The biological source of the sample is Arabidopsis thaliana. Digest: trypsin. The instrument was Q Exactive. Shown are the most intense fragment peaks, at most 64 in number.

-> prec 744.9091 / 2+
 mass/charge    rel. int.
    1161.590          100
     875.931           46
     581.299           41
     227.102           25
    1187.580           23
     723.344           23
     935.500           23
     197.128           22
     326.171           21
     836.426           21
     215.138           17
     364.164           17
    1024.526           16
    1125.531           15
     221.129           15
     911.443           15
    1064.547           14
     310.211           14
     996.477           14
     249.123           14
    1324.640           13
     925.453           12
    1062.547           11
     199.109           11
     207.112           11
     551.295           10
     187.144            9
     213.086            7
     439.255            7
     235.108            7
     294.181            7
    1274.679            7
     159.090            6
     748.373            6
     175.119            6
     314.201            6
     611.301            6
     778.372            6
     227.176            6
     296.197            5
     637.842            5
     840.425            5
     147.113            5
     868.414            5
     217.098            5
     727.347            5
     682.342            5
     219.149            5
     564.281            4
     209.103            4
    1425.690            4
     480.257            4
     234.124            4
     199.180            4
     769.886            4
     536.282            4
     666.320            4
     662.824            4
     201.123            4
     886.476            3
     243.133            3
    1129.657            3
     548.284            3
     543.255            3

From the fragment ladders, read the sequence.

Charge 2+ and m/z 744.9091 put the neutral mass of the precursor at 1487.804 Da.

We read the y series from the C-terminus, starting from water plus a proton (19.018):
y1 147.113: +128.095 = K
y2 294.181: +147.068 = F
y3 480.257: +186.076 = W
y4 551.295: +71.038 = A
y5 666.320: +115.025 = D
y6 723.344: +57.024 = G
y7 836.426: +113.082 = L/I
y8 935.500: +99.074 = V
y9 1064.547: +129.047 = E
y10 1161.590: +97.043 = P
y11 1274.679: +113.089 = L/I
Last y ion to MH+: 214.13 = a mass that would fit L/I + T

Together the steps give <gap 214.13>LPEVLGDAWFK, with each open stretch written as its mass. L = Leu or Ile.

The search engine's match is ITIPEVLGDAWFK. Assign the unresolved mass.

The gap of 214.13 is IT, calculated 214.132.
The whole peptide comes to 1487.802 Da, against 1487.804 measured.

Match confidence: firm, 99%
Annotation:
mz,ion
1161.590,y10
581.299,y10²⁺
227.102,int(PE)
723.344,y6
935.500,y8
197.128,b2-H2O
326.171,int(PEV)
836.426,y7
215.138,b2
1064.547,y9
310.211,b3-H2O
199.109,int(PE-CO)
551.295,y4
187.144,a2
439.255,int(IPEV)
294.181,y2
1274.679,y11
159.090,W immonium
611.301,int(PEVLGD)
637.842,y11²⁺
147.113,y1
480.257,y3
666.320,y5
Looks chimeric with: FSFVPDLTHYLYTNNMLR (3+), giving y1 175.119, b2 235.108, y6 748.373, y7 911.443, y8 1024.526, y9 1187.580, y10 1324.640, y11 1425.690